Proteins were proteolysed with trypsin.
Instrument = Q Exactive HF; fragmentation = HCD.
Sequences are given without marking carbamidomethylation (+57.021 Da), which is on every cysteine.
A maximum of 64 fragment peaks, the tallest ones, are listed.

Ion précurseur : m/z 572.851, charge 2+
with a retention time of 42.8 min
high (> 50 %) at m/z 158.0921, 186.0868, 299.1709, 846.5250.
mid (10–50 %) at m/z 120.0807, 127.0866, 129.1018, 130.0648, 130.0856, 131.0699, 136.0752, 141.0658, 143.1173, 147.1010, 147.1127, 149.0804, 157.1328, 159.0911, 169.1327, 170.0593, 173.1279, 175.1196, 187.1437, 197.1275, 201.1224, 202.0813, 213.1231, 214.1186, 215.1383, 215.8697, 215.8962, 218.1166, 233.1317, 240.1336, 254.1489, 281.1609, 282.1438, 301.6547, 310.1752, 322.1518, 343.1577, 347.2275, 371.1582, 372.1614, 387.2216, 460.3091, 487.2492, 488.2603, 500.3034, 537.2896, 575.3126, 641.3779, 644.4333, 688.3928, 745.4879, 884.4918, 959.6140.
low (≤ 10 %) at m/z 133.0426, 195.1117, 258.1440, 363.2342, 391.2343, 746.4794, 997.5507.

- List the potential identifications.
  NAITTAILTVK - firm, 99%

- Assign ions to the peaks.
  129.1018 = y1-H2O; 130.0856 = y1-NH3; 147.1127 = y1; 158.0921 = a2; 186.0868 = b2; 281.1609 = b3-H2O; 282.1438 = b3-NH3; 299.1709 = b3; 347.2275 = y3; 387.2216 = internal AITT; 460.3091 = y4; 644.4333 = y6; 745.4879 = y7; 846.5250 = y8; 959.6140 = y9

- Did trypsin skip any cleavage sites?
  It has none.